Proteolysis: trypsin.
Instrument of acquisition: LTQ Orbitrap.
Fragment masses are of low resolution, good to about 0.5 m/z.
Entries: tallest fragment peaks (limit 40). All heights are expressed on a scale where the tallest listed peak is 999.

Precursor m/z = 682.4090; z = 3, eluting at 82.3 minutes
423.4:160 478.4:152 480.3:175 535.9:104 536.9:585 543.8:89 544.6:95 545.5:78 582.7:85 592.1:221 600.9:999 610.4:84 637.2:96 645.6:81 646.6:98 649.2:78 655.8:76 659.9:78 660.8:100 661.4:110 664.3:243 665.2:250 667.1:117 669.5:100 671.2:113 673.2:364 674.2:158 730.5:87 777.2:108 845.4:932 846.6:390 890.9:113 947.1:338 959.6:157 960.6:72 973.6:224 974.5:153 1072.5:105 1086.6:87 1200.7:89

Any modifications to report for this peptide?
Yes, it carries a heavy SILAC label on R2 and a heavy SILAC label on K17.

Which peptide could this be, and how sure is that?
  LR(+6.02)PEDITQIQPQQLLLK(+6.02) - 99%

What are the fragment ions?
423.4,y7²⁺
480.3,b8²⁺
536.9,b9²⁺
543.8,y9²⁺
600.9,b10²⁺
730.5,b6 or y6-H2O
777.2,b13²⁺
845.4,y7
846.6,y7 M+1
890.9,b15²⁺
947.1,b16²⁺
959.6,b8
960.6,b8 M+1
973.6,y8
974.5,y8 M+1
1072.5,b9
1086.6,y9
1200.7,b10

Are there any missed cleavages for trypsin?
Missed cleavages: none.

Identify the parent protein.
Integrin beta-1 (Itgb1, P09055), residues 106 to 122.